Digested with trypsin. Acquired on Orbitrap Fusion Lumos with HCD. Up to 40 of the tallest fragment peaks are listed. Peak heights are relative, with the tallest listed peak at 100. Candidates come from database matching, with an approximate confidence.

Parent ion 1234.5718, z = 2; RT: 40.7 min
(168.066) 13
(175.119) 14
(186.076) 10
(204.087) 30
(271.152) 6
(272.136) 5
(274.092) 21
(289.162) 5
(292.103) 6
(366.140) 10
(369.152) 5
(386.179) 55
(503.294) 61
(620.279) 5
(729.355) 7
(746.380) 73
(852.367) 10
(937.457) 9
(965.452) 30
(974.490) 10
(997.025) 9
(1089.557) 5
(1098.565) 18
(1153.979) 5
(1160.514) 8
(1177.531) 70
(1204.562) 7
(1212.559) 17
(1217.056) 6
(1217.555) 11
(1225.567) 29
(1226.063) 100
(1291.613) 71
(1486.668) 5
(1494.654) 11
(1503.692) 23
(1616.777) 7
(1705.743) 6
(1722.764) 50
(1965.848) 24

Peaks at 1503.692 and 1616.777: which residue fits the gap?
A gap of 113.085 fits leucine or isoleucine (L/I), residue mass 113.084.

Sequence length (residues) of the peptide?
It contains 21 residues.

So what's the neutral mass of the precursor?
In daltons, 2467.129, from (m/z − 1.00728) × 2.

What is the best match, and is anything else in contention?
RNDYATMLPDSTEIDQDTINR, probability 0.99

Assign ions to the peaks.
y1 175.12
b2 271.15
y2-NH3 272.14
y2 289.16
b3-NH3 369.15
b3 386.18
y4 503.29
b5 620.28
y6-NH3 729.36
y6 746.38
b7 852.37
a8 937.46
b8 965.45
y8 974.49
b10-NH3 1160.51
b10 1177.53
precursor-H2O 2+ 1225.57
precursor-NH3 2+ 1226.06
y11 1291.61
y13-NH3 1486.67
b13 1494.65
y13 1503.69
y14 1616.78
b15-NH3 1705.74
b15 1722.76
b17 1965.85

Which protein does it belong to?
Collagen alpha-2(VI) chain (COL6A2, P12110), residues 213 to 233.

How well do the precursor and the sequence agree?
Calc. m/z 1234.5715, error +0.2 ppm.

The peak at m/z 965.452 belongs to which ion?
Peak m/z 965.452 -> b8: the first 8 residues (RNDYATML), charge 1+.

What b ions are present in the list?
b2, b3, b5, b7, b8, b10, b13, b15 and b17.